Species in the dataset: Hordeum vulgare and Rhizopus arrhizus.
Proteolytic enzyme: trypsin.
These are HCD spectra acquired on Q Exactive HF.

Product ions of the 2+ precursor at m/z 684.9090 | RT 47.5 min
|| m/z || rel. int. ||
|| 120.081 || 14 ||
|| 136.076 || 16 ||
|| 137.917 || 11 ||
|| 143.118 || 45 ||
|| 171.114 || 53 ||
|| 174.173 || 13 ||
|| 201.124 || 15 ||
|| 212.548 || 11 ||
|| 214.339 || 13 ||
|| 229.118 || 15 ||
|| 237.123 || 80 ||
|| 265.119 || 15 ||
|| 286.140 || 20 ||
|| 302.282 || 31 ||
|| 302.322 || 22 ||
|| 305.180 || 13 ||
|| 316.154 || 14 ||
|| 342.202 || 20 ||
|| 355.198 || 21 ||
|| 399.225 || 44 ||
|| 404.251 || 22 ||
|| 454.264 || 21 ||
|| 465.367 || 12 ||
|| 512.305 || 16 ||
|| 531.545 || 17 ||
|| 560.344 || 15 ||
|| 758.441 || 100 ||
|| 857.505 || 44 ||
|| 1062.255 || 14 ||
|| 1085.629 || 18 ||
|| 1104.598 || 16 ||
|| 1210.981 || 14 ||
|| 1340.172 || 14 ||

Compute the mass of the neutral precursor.
1367.803 Da [(m/z − 1.00728) × 2].

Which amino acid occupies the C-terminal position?
It is lysine (K).

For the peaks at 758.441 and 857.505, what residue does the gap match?
The gap equals 99.064 and corresponds to valine (V), which has a residue mass of 99.068.

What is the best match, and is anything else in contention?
{"GLLDIVPTGVVTGK": 0.99}

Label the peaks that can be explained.
y3 = 305.180; y4 = 404.251; y6 = 560.344; y8 = 758.441; y9 = 857.505; y11 = 1085.629; b2 = 171.114; b4 = 399.225; b5 = 512.305; a2 = 143.118; int. VT = 201.124; int. LD = 229.118; int. LLD = 342.202; int. VPTG = 355.198; int. PTGVV = 454.264

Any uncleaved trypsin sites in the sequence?
No missed cleavages.